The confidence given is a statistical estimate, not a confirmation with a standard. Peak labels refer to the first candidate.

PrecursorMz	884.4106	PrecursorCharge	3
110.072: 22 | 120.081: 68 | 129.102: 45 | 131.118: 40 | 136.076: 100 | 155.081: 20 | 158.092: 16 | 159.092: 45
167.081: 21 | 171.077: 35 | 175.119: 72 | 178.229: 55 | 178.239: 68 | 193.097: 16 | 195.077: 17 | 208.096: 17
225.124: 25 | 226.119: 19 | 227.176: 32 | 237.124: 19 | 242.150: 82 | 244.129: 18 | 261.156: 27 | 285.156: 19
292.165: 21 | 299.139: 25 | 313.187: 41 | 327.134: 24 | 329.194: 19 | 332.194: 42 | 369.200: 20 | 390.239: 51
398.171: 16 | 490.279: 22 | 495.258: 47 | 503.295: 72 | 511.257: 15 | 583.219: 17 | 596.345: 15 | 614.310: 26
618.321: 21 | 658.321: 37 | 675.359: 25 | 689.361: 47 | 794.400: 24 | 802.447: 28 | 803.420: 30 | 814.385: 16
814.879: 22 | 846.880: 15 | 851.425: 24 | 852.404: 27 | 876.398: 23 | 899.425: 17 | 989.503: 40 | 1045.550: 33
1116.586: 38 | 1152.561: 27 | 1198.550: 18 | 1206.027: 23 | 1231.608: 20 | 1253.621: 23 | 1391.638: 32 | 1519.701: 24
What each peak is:
- y(1), 175.119
- y(4), 503.295
- y(5), 618.321
- y(6), 689.361
- y(7), 802.447
- y(9), 1045.550
- y(10), 1116.586
- y(11), 1231.608
- y(12), 1391.638
- y(13), 1519.701
- b(2), 242.150
- b(3), 313.187
- y(1)-NH3, 158.092
- b(2)-NH3, 225.124
- b(6)-H2O, 658.321
- imm(H), 110.072
- imm(F), 120.081
- imm(Y), 136.076
- imm(W), 159.092
Candidates:
* LQAAYEDGFHQC(cam)DAGWLADQTVR | 90%
PTMs: carbamidomethylation on C12
Chemical formula: C115H167N33O38S
Theoretical neutral mass: 2650.1870 Da
Matched intensity: 41%
Bonds covered: 12 of 22
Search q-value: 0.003
Source protein: Aggrecan core protein (ACAN, P16112)
Termini: one end was not made by the enzyme
Order not fixed by the main ion series: L1-Q2, A4-H10, G15-W16, Q20-V22

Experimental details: Sample origin: Homo sapiens. The study examines newly synthesised proteins in human intervertebral disc tissue to compare young (scoliosis surgery) and aged degenerated discs. Nucleus pulposus and annulus fibrosus explants were cultured ex vivo with heavy arginine and lysine so that only newly made proteins carry the label. Sample conditions: material: nucleus pulposus; treatment: ex vivo explant culture with heavy arginine and lysine in hypoxia (1% oxygen); time: 7 days; medium: arginine- and lysine-free alpha-MEM with 10% dialysed FBS, Arg6 and Lys4. Protease for the digest: trypsin. MS/MS on Orbitrap Fusion Lumos, fragmentation by HCD.